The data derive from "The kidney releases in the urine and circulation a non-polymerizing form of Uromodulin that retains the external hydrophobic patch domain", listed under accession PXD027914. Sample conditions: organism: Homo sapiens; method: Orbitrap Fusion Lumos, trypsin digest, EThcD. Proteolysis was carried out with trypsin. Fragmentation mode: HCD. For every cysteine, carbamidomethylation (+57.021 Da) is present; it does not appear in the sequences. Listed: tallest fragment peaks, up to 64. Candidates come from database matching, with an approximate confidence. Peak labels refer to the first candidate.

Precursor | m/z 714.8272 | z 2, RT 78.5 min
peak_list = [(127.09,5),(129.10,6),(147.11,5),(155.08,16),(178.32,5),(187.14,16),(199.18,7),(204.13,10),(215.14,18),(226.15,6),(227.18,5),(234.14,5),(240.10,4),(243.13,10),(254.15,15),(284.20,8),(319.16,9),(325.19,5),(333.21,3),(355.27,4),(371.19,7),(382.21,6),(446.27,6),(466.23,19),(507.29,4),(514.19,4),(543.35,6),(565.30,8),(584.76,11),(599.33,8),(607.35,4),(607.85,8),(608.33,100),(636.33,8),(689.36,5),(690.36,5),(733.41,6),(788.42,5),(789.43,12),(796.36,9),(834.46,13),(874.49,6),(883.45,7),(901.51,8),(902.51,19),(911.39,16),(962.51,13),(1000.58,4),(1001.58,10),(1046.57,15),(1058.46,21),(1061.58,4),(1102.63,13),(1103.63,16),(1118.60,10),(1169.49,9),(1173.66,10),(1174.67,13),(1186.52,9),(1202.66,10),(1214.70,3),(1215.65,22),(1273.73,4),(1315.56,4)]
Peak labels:
- y1-H2O, 129.10
- y1, 147.11
- y2, 204.13
- a2, 215.14
- b2, 243.13
- y3, 319.16
- b3, 371.19
- y4, 466.23
- y5, 565.30
- y10-H2O 2+, 584.76
- y6, 636.33
- y7, 796.36
- y8, 911.39
- y9, 1058.46
- y10-NH3, 1169.49
- y10, 1186.52
- y11, 1315.56
Peptide call: IEQFDCAVFDGK - 0.99
Order taken from the database: none
Probably co-isolated: GPVATVLVQDGTLR/2 at m/z 713.41, with b2 155.08, b3 254.15, b4 325.19, y4 446.27, y6 689.36, y7 788.42, y8 901.51, y9 1000.58